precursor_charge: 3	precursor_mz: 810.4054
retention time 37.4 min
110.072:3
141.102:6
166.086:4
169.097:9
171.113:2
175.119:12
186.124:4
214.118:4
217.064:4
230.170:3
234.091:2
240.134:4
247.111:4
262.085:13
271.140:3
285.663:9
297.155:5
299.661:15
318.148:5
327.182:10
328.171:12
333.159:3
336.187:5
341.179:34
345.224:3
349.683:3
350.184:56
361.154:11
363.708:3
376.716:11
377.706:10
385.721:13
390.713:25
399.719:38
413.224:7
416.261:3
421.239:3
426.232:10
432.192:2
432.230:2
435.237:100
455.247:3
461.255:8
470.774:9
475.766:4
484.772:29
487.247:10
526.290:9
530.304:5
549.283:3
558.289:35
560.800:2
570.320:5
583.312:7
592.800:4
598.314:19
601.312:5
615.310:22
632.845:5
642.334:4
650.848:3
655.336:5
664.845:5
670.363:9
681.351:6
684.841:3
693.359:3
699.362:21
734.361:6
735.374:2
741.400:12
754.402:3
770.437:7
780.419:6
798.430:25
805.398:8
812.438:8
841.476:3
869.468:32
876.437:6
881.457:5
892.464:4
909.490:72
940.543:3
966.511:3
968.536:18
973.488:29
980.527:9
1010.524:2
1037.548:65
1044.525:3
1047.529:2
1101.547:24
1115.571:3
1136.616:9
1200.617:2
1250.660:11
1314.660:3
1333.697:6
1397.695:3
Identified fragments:
  435.237 b7++
  909.490 y10-CH4SO+
  1037.548 y12-CH4SO+
  350.184 b5++
  399.719 b6++
  558.289 b9++
  341.179 b5-H2O++
  869.468 b7+
  973.488 y10+
  484.772 b8++
  798.430 b6+
  390.713 b6-H2O++
  1101.547 y12+
  615.310 b10++
  699.362 b5+
  598.314 b4+
  968.536 b8+
  299.661 b4++
  262.085 int(M[Oxidation]N)
  741.400 y8-CH4SO+
  175.119 y1+
  1250.660 y14-CH4SO+
  361.154 int(VM[Oxidation]N)
  426.232 b7-H2O++
  487.247 y10++
  169.097 int(AP)
  670.363 y7-CH4SO+
  980.527 y11-CH4SO+
  1136.616 y13-CH4SO+
  805.398 y8+
  812.438 y9-CH4SO+
  461.255 b3+
  770.437 a6+
  876.437 y9+
  780.419 b6-H2O+
  141.102 int(AP-CO)
  734.361 y7+
  681.351 b5-H2O+
  297.155 int(GAPA)
  318.148 int(AVM[Oxidation])
  570.320 a4+
  664.845 b11++
  530.304 y5+
  214.118 int(NV)
  475.766 b8-H2O++
  247.111 int(VM[Oxidation])
  186.124 int(NV-CO)
  240.134 int(APA)
  1314.660 y14+
  1397.695 y15-CH4SO+
  684.841 b12-NH3++
  455.247 y10-CH4SO++
  841.476 a7+
  693.359 b12++
  230.170 intact tag
  345.224 y3+
  549.283 b9-H2O++
  940.543 a8+
  416.261 y4+
  110.072 imm(H)
  1044.525 y11+
  1115.571 b9+
  271.140 int(NVG)
  234.091 int(M[Oxidation]N-CO)
  432.192 int(AVM[Oxidation]N)
  1200.617 y13+
  171.113 int(VA)
Matches:
  [TMT6plex]-SGSHTVAVM[Oxidation]NVGAPAAGM[Oxidation]NAAVR (99%)
Mods: a TMT 6/10/11-plex tag on the N-terminus, oxidation on M9 and oxidation on M18 | Theoretical neutral mass: 2428.2154 Da | Matched intensity: 84% | Backbone bonds with an ion: 18 of 22 | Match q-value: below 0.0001 | Protein: ATP-dependent 6-phosphofructokinase, muscle type (PFKM, Q867C9) | Residues: 398-420 | Organism: Equus caballus

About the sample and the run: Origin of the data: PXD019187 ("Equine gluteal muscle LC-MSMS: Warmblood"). The sample derives from Equus caballus. Recorded for this sample: strain: Warmblood; material: gluteus medius muscle; mixed groups: myofibrillar myopathy and control horses in one TMT10 set; extract: RIPA buffer protein extract, tryptic peptides. Proteins were proteolysed with trypsin. Data were collected on Q Exactive HF.